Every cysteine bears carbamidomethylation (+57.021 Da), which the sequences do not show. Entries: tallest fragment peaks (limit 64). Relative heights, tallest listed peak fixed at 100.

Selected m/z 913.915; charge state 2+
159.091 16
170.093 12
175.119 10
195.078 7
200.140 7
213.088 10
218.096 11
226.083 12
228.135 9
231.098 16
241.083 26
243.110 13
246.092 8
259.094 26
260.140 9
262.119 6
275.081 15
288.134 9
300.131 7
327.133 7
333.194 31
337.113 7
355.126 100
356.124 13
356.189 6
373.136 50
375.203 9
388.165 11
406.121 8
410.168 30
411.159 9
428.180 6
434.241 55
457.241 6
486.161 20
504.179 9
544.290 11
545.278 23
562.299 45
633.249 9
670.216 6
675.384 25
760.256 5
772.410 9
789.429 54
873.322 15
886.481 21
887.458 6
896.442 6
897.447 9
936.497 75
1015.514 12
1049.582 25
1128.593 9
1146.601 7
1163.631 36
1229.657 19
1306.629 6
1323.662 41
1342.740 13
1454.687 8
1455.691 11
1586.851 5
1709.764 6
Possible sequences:
#1 EENMCNLFNIQTWK	secure, 99%
PTMs: only the fixed ones
Explained intensity: 76%
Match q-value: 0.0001
Precursor neutral mass: 1825.815 Da
Stretches of unproven order: W13-K14
Peaks accounted for:
| m/z | ion |
|---|---|
| 333.194 | y2 |
| 434.241 | y3 |
| 562.299 | y4 |
| 675.384 | y5 |
| 789.429 | y6 |
| 936.497 | y7 |
| 1049.582 | y8 |
| 1163.631 | y9 |
| 1323.662 | y10 |
| 1454.687 | y11 |
| 259.094 | b2 |
| 373.136 | b3 |
| 504.179 | b4 |
| 544.290 | y4-H2O |
| 545.278 | y4-NH3 |
| 772.410 | y6-NH3 |
| 1146.601 | y9-NH3 |
| 1306.629 | y10-NH3 |
| 241.083 | b2-H2O |
| 355.126 | b3-H2O |
| 486.161 | b4-H2O |
| 873.322 | b7-H2O |
| 231.098 | a2 |
| 200.140 | internal NL-CO |
| 218.096 | internal NM-CO |
| 228.135 | internal NL |
| 246.092 | internal NM |
| 260.140 | internal TW-CO |
| 262.119 | internal FN |
| 275.081 | internal CN |
| 288.134 | internal TW |
| 375.203 | internal NLF |
| 388.165 | internal CNL |
| 406.121 | internal NMC |
| 457.241 | internal NIQT |
| 159.091 | immonium W |
| 1455.691 | y11 isotope |

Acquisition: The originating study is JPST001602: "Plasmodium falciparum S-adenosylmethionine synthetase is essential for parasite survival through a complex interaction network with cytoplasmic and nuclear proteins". Conditions of this sample: organism: Plasmodium falciparum; strain: NF54; extract: streptavidin pull-down of biotinylated proteins; method: nanoLC-MS/MS Orbitrap Exploris 480 DDA positive mode. The peptides result from digestion with trypsin. For these spectra the fragmentation method was HCD.